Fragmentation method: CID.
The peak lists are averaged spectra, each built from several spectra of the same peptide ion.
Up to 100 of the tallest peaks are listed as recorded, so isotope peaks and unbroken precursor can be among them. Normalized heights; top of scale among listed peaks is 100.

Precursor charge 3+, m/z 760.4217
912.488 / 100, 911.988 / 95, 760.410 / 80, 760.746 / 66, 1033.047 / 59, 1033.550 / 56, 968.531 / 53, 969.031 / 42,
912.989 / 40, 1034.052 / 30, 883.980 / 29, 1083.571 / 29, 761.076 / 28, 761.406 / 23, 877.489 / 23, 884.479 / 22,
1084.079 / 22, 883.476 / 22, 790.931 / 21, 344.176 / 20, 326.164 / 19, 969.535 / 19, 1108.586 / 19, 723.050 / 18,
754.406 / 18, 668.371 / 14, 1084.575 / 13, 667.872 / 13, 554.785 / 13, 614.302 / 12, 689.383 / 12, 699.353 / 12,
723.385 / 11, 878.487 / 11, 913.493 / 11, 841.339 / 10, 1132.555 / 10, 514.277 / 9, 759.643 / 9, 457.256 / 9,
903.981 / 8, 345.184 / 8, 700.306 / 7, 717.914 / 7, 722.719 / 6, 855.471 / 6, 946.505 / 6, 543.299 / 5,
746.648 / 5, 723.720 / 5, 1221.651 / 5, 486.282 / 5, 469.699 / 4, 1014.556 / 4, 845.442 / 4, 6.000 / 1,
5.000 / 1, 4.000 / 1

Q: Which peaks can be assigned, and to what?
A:
877.489	y7
1108.586	y10 +GSS
554.785	y10++
1221.651	y11 +L
667.872	y12++ +L
790.931	y14++ +FV
883.476	y16++ +GQ
911.988	y17++ +G
968.531	y18++ +L
1033.047	y19++ +E
1083.571	y20++ +T
722.719	y20+++
344.176	b3 +ITE
457.256	b4 +L
514.277	b5 +G
699.353	b7 +GQ
946.505	y8-H2O
326.164	b3-H2O
486.282	a5
754.406	precursor-H2O+++
760.410	precursor+++
345.184	b3 iso1
668.371	y12++ iso1
760.746	precursor+++ iso1
761.076	precursor+++ iso2
761.406	precursor+++ iso3
878.487	y7 iso1
883.980	y16++ iso1
884.479	y16++ iso2
912.488	y17++ iso1
912.989	y17++ iso2
913.493	y17++ iso3
969.031	y18++ iso1
969.535	y18++ iso2
1033.550	y19++ iso1
1034.052	y19++ iso2
1084.079	y20++ iso1
1084.575	y20++ iso2

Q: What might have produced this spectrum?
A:
- ITELGGQFVLLGSSPVQHIQR - confident